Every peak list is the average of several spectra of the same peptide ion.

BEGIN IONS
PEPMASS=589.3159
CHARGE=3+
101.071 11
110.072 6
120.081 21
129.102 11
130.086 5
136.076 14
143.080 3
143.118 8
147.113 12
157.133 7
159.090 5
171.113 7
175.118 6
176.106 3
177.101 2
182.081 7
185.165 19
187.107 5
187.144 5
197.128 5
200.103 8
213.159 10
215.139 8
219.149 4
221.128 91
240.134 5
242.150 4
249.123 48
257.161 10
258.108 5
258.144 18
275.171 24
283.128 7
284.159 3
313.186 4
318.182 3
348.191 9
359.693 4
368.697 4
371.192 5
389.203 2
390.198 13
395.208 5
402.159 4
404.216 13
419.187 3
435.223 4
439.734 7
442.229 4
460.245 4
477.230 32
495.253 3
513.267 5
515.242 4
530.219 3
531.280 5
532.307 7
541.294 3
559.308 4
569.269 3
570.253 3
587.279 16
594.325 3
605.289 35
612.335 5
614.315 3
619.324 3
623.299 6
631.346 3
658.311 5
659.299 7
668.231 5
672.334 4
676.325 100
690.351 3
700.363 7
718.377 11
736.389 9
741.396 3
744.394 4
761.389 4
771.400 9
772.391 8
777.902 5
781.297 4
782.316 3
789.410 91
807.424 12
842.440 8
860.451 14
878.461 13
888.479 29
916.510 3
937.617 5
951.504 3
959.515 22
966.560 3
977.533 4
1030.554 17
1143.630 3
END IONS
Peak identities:
147.11 y1
275.17 y2
390.20 y3
477.23 y4
605.29 y5
676.33 y6
789.41 y7
395.21 y7(2+)
888.48 y8
959.52 y9
1030.55 y10
1143.63 y11
249.12 b2
348.19 b3
435.22 b4
623.30 b6
736.39 b7
807.42 b8
878.46 b9
977.53 b10
129.10 y1-H2O
130.09 y1-NH3
257.16 y2-H2O
258.14 y2-NH3
587.28 y5-H2O
658.31 y6-H2O
659.30 y6-NH3
771.40 y7-H2O
772.39 y7-NH3
718.38 b7-H2O
860.45 b9-H2O
221.13 a2
143.08 int. AA
143.12 int. AV-CO
171.11 int. AV
185.17 int. VI-CO
187.11 int. VS
187.14 int. TL-CO
197.13 int. TL-H2O
200.10 int. AQ
213.16 int. VI
215.14 int. TL
242.15 int. AAV
313.19 int. IAQ
389.20 int. SSTL
402.16 int. AQSD
101.07 Q immonium
120.08 F immonium
Match: TFVSSTLAAVIAQSDQK, 0.99
Modified residues: none; Elemental formula: C77H128N20O27; Matched intensity: 77%; Protein's organism: Escherichia coli

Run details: Sampled organism(s): Escherichia coli. The spectra were recorded with HCD fragmentation.